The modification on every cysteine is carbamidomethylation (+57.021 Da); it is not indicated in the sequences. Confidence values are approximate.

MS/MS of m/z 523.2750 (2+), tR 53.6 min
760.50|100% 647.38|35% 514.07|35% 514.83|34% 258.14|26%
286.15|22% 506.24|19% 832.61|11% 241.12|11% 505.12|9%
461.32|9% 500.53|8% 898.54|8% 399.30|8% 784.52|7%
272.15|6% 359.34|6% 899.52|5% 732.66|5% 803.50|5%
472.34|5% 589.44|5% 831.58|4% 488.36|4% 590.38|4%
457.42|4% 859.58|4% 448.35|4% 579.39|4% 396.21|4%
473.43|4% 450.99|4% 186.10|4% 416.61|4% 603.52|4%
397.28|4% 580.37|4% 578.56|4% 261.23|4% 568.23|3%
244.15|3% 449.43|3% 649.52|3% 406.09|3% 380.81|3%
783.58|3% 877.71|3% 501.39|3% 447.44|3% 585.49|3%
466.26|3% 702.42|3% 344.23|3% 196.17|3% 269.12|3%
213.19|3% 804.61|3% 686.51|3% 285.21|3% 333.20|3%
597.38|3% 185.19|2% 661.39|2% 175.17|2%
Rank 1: WVLGEQSAR, 0.99
Modified residues: none
Chemical formula: C46H72N14O14
Share of listed intensity explained: 48%
From protein: Chromosome partition protein Smc (smc, P51834)
Location: 46-54
Protein's organism: Bacillus subtilis
Measured neutral mass: 1044.535 Da
Residues the ladder does not order: G4-E5, S7-A8
Fragment ions:
760.50,y7
647.38,y6
514.07,precursor-H2O^2
258.14,a2
286.15,b2
461.32,y4
399.30,b3
859.58,y8
585.49,b5
333.20,y3
175.17,y1

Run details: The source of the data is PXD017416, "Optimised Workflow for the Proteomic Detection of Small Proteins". The sample derives from Bacillus subtilis subsp. subtilis str. 168. Recorded for this sample: strain: 168 trp+; material: cells; extract: trypsin digest; method: LTQ Orbitrap Elite, CID. Proteolytic enzyme: trypsin. Fragmentation was done with CID. Fragment masses are of low resolution, good to about 0.5 m/z.